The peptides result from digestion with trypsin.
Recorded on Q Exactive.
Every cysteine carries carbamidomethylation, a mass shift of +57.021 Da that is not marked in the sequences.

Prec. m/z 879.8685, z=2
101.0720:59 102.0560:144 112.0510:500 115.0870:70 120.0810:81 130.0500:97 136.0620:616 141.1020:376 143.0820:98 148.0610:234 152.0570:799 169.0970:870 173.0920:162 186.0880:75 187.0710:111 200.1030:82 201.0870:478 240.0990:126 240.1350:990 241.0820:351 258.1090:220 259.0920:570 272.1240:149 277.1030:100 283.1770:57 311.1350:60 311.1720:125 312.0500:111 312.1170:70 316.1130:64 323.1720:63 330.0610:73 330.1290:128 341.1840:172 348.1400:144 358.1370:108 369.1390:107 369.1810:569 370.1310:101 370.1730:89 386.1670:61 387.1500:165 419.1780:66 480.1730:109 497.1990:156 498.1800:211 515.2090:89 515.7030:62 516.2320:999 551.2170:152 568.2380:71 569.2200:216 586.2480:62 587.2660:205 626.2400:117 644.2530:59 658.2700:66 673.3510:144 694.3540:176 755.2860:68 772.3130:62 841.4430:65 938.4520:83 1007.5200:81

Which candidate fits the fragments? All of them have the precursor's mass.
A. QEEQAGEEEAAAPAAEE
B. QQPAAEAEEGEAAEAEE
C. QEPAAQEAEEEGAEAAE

Answer A: QEEQAGEEEAAAPAAEE. Matched ions (b and y): 11 for A, 3 for B and 3 for C.

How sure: 99%
Ions assigned: a1 at 101.0720, Imm-E at 102.0560, y1-H2O at 130.0500, y1 at 148.0610, b2-H2O at 240.0990, int. AAP at 240.1350, b2-NH3 at 241.0820, b2 at 258.1090, y2-H2O at 259.0920, int. EAA at 272.1240, y2 at 277.1030, int. AAAP at 311.1720, int. GEE at 316.1130, y3-H2O at 330.1290, y3 at 348.1400, b3-H2O at 369.1390, b3-NH3 at 370.1310, int. EQAG at 386.1670, b3 at 387.1500, y4 at 419.1780, b4-H2O at 497.1990, b4-NH3 at 498.1800, b4 at 515.2090, y5 at 516.2320, b5-H2O at 568.2380, b5-NH3 at 569.2200, b5 at 586.2480, y6 at 587.2660, b6-NH3 at 626.2400, b7-NH3 at 755.2860, b7 at 772.3130